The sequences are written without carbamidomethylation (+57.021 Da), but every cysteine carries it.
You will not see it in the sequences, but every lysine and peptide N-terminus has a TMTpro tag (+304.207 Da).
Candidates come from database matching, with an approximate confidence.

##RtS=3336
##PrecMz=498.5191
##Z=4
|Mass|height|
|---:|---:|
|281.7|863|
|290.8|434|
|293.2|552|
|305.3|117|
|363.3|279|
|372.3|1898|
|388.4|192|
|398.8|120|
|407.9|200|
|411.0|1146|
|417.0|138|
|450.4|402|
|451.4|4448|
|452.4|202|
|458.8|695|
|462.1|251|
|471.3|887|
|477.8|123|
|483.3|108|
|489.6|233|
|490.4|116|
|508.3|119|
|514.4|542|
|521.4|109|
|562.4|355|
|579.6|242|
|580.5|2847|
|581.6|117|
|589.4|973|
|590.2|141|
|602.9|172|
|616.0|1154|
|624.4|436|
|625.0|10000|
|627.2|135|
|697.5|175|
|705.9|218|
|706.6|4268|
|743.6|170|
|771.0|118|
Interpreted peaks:
y1 +K	451.4
y2(2+) +E	290.8
y3(2+) +Y	372.3
b8(2+)	589.4
b9(2+) +A	625.0
b10(2+) +Y	706.6
y2-H2O	562.4
b9-H2O(2+)	616.0
y2 or b8-H2O(2+)	580.5
y1 13C	452.4
Hits:
1. TMHFGTPTAYEK 0.99
Mods: only the fixed ones
Theoretical neutral mass: 1990.0479 Da
Cleavages seen: 4 of 11
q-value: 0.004
Protein: Xaa-Pro aminopeptidase 1 (XPNPEP1, Q9NQW7)
Measured neutral mass: 1990.047 Da

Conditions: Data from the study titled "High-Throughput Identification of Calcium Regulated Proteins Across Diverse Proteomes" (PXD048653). The sample comes from Homo sapiens. Sample details: strain: HEK293T; material: cell lysate, soluble fraction after heating; treatment: thermal gradient 42-62 °C (PISA). enzyme=trypsin. These are CID spectra acquired on Orbitrap Eclipse. Fragments were measured at unit resolution, so match them within 0.5 m/z.